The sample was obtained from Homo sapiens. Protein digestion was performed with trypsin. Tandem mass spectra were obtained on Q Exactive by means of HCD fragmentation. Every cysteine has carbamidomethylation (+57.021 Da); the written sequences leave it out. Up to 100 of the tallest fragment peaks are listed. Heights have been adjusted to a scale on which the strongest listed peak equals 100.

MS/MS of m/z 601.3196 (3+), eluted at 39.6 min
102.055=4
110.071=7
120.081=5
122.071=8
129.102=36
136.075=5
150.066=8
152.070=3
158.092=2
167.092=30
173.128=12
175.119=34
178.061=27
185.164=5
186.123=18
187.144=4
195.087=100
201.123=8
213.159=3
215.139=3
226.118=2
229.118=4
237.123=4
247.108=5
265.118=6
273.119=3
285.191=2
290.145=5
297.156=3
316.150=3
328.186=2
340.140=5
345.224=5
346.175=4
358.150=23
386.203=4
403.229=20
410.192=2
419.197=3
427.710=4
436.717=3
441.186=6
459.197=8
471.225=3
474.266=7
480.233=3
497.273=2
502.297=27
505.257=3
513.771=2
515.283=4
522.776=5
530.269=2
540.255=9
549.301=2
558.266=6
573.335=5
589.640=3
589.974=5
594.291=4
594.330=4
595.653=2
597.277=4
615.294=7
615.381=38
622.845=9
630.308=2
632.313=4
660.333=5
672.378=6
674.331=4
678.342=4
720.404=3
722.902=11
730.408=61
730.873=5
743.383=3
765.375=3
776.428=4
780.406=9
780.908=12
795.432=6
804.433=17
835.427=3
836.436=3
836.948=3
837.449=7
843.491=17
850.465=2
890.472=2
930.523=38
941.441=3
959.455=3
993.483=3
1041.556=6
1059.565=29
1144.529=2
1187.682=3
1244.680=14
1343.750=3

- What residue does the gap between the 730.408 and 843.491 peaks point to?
  Observed difference: 113.083. Matching residue: leucine or isoleucine (L/I). Residue mass: 113.084.

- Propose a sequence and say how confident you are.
  GHYTVGKESIDLVLDR
Estimated confidence: 99%

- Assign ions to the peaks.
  [(102.055, "Imm-E"), (110.071, "Imm-H"), (136.075, "Imm-Y"), (158.092, "y1-NH3"), (167.092, "a2"), (173.128, "TV-CO internal"), (175.119, "y1"), (185.164, "LV-CO internal"), (186.123, "GK internal"), (195.087, "b2"), (201.123, "TV internal"), (213.159, "LV internal"), (229.118, "ID internal"), (237.123, "YT-CO internal"), (247.108, "YT-H2O internal"), (265.118, "YT internal"), (273.119, "y2-NH3"), (285.191, "VGK internal"), (290.145, "y2"), (316.150, "SID internal"), (328.186, "DLV internal"), (340.140, "b3-H2O"), (358.150, "b3"), (386.203, "y3-NH3"), (403.229, "y3"), (427.710, "b8-H2O^2"), (436.717, "b8^2"), (441.186, "b4-H2O"), (459.197, "b4"), (471.225, "b9-H2O^2"), (480.233, "b9^2"), (502.297, "y4"), (530.269, "a5"), (540.255, "b5-H2O"), (558.266, "b5"), (594.291, "b11^2"), (594.330, "y10^2"), (597.277, "b6-H2O"), (615.381, "y5"), (622.845, "y11^2"), (672.378, "y12^2"), (722.902, "y13^2"), (730.408, "y6"), (743.383, "b7"), (795.432, "y14-H2O^2"), (804.433, "y14^2"), (843.491, "y7"), (930.523, "y8"), (941.441, "b9-H2O"), (959.455, "b9"), (1041.556, "y9-H2O"), (1059.565, "y9"), (1244.680, "y11"), (1343.750, "y12")]

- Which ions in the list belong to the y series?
  y1, y2, y3, y4, y5, y6, y7, y8, y9, y10, y11, y12, y13 and y14.

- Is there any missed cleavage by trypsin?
  1 found, after K7.

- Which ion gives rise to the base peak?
  m/z 195.087 = b2; the first 2 residues (GH), charge 1+.